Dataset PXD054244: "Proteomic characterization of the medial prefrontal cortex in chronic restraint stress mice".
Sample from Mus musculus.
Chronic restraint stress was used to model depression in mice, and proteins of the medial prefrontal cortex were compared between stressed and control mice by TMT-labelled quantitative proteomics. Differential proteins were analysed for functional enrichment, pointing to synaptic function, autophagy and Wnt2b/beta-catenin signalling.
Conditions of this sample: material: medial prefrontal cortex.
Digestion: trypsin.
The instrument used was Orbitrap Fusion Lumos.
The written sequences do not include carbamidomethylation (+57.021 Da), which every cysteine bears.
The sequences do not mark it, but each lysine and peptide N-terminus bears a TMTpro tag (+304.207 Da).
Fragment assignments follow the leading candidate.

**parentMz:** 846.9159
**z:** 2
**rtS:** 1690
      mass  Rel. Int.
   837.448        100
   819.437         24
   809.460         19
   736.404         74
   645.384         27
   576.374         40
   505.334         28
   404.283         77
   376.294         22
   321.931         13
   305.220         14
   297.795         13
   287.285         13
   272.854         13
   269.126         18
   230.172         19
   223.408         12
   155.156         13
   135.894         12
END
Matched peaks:
- b1, 404.283
- b2, 505.334
- b3, 576.374
- b4, 736.404
- b5, 837.448
- b5-H2O, 819.437
- a1, 376.294
- a5, 809.460
- int GPGG, 269.126
Matches:
- VTACTPSDGPGGGAAA (0.90)
Mods: only the fixed ones; Calculated mass: 1691.8109 Da; Bond coverage: 5 of 15; Protein's organism: Mus musculus; Order not shown by the fragments: P6-A16